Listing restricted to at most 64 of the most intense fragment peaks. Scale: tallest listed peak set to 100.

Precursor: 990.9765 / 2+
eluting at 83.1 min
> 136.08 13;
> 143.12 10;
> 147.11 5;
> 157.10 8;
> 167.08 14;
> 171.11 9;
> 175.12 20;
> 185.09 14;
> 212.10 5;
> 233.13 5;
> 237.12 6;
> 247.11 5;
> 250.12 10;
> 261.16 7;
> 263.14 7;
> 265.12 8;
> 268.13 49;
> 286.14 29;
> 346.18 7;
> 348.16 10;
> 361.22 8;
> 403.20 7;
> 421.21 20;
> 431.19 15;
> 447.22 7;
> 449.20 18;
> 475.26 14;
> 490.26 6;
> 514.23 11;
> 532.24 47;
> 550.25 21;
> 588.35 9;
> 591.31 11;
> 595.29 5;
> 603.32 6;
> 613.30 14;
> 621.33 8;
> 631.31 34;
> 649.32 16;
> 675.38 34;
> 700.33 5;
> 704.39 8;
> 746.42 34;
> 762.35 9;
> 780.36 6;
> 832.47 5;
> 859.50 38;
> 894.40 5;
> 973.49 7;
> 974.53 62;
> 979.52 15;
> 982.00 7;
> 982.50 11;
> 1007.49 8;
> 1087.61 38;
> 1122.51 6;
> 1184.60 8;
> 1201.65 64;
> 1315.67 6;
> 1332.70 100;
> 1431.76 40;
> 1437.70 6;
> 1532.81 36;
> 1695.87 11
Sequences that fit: {"GIEDETDEIFQLTTQGGK": 0.90}
Modified residues: none | Theoretical neutral mass: 1979.9324 Da | Mass error: +3.1 ppm | Share of listed intensity explained: 7% | Bond coverage: 8 of 17 | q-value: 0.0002 | Organism: Ectocarpus siliculosus | Precursor neutral mass: 1979.938 Da
Peak identities:
143.12 a(2)
147.11 y(1)
171.11 b(2)
261.16 y(3)
490.26 y(5)
591.31 y(6)
704.39 y(7)
979.52 y(9)
1437.70 y(13)

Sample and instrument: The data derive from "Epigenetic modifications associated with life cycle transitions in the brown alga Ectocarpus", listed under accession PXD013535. Species sampled: Ectocarpus siliculosus. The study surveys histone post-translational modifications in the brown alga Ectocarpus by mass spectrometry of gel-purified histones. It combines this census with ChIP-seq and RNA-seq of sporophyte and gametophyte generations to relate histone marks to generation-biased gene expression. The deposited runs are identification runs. Conditions of this sample: strain: Ec32; material: histones from isolated nuclei; extract: acid-extracted histones, SDS-PAGE gel band, protease digest. Digested with trypsin. Fragment spectra were generated by HCD and measured on Q Exactive HF-X.